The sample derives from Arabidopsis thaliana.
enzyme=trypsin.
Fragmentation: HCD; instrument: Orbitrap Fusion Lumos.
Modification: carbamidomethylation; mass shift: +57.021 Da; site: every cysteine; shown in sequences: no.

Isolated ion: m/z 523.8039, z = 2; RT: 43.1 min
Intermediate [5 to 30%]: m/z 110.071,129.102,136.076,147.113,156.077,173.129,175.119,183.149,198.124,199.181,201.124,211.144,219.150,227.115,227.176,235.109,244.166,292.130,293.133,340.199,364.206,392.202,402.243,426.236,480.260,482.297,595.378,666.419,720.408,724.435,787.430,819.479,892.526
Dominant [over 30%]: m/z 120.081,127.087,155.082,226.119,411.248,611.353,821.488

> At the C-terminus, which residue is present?
It is histidine (H).

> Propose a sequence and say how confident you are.
GPAPLSLALAH
Posterior probability: 0.99

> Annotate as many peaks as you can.
immonium H 110.071; a2 127.087; b2 155.082; y1 156.077; int. LS-CO 173.129; int. PL-CO 183.149; a3 198.124; int. LS 201.124; int. PL 211.144; b3 226.119; y2 227.115; y3 340.199; y8-H2O 2+ 402.243; y8 2+ 411.248; int. PLSLA 482.297; y6 611.353; y7 724.435; y8 821.488; y9 892.526

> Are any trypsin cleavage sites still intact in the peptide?
Missed cleavages: none.

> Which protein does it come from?
Cytochrome b6-f complex iron-sulfur subunit, chloroplastic (petC, Q9ZR03), residues 191 to 201; it is shared, with other genes numbering 1.